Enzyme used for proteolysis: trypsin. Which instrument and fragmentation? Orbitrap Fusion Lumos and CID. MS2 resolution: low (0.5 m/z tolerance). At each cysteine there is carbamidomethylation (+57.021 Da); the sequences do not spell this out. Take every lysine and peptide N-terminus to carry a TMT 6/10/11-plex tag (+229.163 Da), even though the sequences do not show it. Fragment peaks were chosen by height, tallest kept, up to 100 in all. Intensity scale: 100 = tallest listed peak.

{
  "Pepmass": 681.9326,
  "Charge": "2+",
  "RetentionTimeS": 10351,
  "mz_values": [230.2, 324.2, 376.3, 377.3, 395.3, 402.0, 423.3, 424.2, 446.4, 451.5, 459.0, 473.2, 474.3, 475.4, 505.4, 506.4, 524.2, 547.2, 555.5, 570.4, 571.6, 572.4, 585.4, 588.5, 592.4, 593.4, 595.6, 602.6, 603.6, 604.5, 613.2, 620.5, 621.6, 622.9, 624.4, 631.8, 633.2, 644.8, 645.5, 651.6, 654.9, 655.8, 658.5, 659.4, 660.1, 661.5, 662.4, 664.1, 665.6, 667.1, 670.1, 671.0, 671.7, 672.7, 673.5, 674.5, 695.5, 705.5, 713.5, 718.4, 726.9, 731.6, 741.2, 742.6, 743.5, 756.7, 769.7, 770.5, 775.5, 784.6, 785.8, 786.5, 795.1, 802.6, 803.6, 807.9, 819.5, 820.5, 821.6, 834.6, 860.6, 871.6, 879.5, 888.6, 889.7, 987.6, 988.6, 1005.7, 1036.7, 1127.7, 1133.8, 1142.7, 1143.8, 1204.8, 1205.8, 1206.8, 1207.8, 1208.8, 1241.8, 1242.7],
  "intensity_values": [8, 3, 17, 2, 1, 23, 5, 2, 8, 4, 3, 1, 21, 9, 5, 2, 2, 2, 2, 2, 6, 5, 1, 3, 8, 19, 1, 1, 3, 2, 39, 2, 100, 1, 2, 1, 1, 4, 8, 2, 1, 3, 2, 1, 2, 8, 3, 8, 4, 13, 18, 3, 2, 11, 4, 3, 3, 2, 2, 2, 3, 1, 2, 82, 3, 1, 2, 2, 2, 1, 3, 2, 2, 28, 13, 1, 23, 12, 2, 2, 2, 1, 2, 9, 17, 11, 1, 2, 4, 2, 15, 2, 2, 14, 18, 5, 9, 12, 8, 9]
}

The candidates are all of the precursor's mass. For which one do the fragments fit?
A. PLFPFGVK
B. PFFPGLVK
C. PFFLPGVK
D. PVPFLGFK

B fits best. The counts of b and y ions that match are 5 for A, 13 for B, 9 for C and 4 for D.

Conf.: 99%
Matched peaks: [(376.3, "y1"), (377.3, "y1 isotope"), (446.4, "a2"), (474.3, "b2"), (475.4, "y2"), (588.5, "y3"), (593.4, "a3"), (621.6, "b3"), (645.5, "y4"), (742.6, "y5"), (743.5, "y5 isotope"), (775.5, "b5"), (860.6, "a6"), (888.6, "b6"), (889.7, "y6"), (987.6, "b7"), (988.6, "b7 isotope"), (1036.7, "y7")]